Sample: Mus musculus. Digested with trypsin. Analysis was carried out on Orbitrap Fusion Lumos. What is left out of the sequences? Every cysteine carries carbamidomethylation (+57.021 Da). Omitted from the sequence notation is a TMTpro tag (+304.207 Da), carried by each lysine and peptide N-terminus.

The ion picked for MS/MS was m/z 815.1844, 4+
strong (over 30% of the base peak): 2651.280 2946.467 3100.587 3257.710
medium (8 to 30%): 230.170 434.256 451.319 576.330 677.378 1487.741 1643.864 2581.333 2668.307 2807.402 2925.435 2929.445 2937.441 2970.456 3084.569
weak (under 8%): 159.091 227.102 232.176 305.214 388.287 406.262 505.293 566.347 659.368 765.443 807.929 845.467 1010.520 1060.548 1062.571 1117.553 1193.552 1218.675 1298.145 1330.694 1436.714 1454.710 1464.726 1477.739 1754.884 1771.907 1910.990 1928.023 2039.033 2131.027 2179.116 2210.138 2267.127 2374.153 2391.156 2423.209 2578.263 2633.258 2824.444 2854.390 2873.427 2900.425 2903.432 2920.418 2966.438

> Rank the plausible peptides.
EAATPAWGLEQRPGAAERPEAGAADK, probability 0.99

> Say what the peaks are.
159.09: imm. W; 305.21: cleaved tag; 406.26: a(1); 434.26: b(1); 451.32: y(1); 505.29: b(2); 566.35: y(2); 576.33: b(3); 659.37: b(4)-H2O; 677.38: b(4); 765.44: y(5); 807.93: b(12)++; 845.47: b(6); 1062.57: y(8); 1218.68: y(9); 1330.69: b(10); 1643.86: y(14); 1910.99: b(16); 1928.02: y(16); 2179.12: b(18)-NH3; 2210.14: y(19)-NH3; 2581.33: y(22); 2807.40: b(25); 2824.44: y(25); 3257.71: prec